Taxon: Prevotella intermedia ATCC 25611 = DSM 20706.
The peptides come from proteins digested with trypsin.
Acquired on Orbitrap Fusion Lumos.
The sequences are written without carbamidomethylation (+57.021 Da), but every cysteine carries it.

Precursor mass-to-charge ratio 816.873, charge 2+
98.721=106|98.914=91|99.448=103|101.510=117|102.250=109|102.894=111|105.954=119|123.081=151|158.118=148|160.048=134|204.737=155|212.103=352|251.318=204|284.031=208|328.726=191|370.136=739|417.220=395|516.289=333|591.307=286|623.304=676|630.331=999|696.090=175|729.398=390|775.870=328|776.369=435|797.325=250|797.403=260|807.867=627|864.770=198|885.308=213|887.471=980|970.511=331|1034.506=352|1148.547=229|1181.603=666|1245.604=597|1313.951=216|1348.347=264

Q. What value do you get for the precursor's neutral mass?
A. Subtract 1.00728 from the m/z and multiply the result by 2: 1631.731 Da.

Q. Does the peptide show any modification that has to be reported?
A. Yes, as follows: oxidation on M7.

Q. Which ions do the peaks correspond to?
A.
- 417.220: y3
- 516.289: y4
- 630.331: y5
- 729.398: y6
- 887.471: y8
- 1034.506: y9
- 1148.547: y10
- 1245.604: y11
- 623.304: y11++
- 970.511: y9-CH4SO
- 1181.603: y11-CH4SO
- 591.307: y11-CH4SO++
- 370.136: b4-H2O
- 807.867: precursor-H2O++
- 212.103: internal PN

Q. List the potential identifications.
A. QGSDPNM(+15.99)ASVNVQNR
Reliability: near certain, 99%

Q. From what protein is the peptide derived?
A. Hydrophobe/amphiphile efflux-1 family RND transporter (CTM46_04675, A0A2D3LJT1), residues 97 to 111 (not unique: other genes encoding it, 12).

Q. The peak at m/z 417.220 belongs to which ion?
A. m/z 417.220 is identified as y3, representing the last 3 residues (QNR), charge 1+.

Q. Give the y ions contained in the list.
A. y3, y4, y5, y6, y8, y9, y10 and y11.